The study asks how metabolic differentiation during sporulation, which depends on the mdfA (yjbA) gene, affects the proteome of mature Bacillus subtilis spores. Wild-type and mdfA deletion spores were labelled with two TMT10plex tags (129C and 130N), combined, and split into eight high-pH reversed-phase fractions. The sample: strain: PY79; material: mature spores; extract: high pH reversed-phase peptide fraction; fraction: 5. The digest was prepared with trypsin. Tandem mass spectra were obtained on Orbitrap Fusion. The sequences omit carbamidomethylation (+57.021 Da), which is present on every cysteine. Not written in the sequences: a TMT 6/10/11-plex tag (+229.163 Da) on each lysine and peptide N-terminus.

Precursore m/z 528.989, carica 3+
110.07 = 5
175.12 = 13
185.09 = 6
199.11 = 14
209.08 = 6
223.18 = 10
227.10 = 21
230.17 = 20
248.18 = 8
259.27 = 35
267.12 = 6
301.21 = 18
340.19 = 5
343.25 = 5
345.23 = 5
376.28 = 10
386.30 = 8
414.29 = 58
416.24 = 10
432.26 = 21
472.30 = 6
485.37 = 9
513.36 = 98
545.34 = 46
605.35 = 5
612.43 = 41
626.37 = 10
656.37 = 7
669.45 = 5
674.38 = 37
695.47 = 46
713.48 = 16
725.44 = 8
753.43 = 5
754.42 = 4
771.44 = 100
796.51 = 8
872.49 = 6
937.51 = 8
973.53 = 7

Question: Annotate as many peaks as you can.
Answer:
* 175.12 = y1 +R
* 345.23 = y3 +AV
* 432.26 = y4 +S
* 545.34 = y5 +I
* 674.38 = y6 +E
* 771.44 = y7 +P
* 872.49 = y8 +T
* 973.53 = y9 +T
* 301.21 = b1 +A
* 414.29 = b2 +I
* 513.36 = b3 +V
* 612.43 = b4 +V
* 713.48 = b5 +T
* 656.37 = y6-H2O
* 753.43 = y7-H2O
* 754.42 = y7-NH3
* 695.47 = b5-H2O
* 796.51 = b6-H2O
* 386.30 = a2
* 485.37 = a3
* 199.11 = internal-TP
* 227.10 = internal-PE
* 340.19 = internal-PEI
* 230.17 = intact tag

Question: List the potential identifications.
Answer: AIVVTTPEISAVR - 99%